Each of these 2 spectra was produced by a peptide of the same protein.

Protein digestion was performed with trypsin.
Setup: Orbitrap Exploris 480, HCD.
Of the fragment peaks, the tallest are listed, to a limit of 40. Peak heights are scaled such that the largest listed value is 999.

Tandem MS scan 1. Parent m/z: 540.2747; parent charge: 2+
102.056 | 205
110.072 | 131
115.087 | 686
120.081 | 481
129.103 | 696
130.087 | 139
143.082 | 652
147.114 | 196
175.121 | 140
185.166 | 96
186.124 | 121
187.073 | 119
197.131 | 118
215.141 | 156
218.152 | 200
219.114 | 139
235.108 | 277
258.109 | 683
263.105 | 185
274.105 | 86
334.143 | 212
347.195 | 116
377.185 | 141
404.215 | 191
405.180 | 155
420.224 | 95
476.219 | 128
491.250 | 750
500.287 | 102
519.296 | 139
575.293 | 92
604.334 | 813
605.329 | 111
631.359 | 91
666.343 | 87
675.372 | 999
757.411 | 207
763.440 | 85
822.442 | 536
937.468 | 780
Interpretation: AADFAISGEAK
How sure: almost certain, 99%
Marked peaks: 147.11 y_1, 218.15 y_2, 347.20 y_3, 404.22 y_4, 491.25 y_5, 604.33 y_6, 675.37 y_7, 822.44 y_8, 937.47 y_9, 143.08 b_2, 258.11 b_3, 405.18 b_4, 476.22 b_5, 129.10 y_1-H2O, 130.09 y_1-NH3, 115.09 a_2, 377.19 a_4, 187.07 AD internal, 219.11 FA internal, 235.11 DF-CO internal, 263.11 DF internal, 274.11 SGE internal, 334.14 ADF internal, 102.06 Imm-E, 120.08 Imm-F

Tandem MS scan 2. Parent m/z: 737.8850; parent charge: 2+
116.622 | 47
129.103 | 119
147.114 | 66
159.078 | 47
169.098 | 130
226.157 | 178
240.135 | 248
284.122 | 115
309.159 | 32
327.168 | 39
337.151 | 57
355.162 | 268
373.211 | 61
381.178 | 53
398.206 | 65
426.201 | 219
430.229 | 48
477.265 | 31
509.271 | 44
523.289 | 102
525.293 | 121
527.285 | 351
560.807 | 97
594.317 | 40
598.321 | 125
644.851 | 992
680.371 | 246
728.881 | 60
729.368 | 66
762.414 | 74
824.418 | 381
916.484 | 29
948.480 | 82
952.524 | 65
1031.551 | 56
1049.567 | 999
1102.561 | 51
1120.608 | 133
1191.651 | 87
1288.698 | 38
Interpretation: DAPAAPKPEAPGPEK
How sure: almost certain, 99%
Marked peaks: 147.11 y_1, 373.21 y_3, 430.23 y_4, 527.29 y_5, 598.32 y_6, 824.42 y_8, 952.52 y_9, 1049.57 y_10, 525.29 y_10^2, 1120.61 y_11, 560.81 y_11^2, 1191.65 y_12, 1288.70 y_13, 644.85 y_13^2, 680.37 y_14^2, 284.12 b_3, 355.16 b_4, 426.20 b_5, 948.48 b_10, 1102.56 b_12, 129.10 y_1-H2O, 509.27 y_5-H2O, 1031.55 y_10-H2O, 337.15 b_4-H2O, 159.08 a_2, 327.17 a_4, 398.21 a_5, 728.88 p-H2O^2, 729.37 p-NH3^2, 169.10 AP internal, 226.16 PK internal, 240.14 APA internal, 381.18 PGPE internal, 523.29 PKPEA internal

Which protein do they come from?
Uncharacterized protein (C3Y92_02595, A0A4P6HHE6, Solidesulfovibrio carbinolicus).

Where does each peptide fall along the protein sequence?
DAPAAPKPEAPGPEK (54-68), AADFAISGEAK (244-254).

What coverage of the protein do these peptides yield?
5% (26 of 493 residues).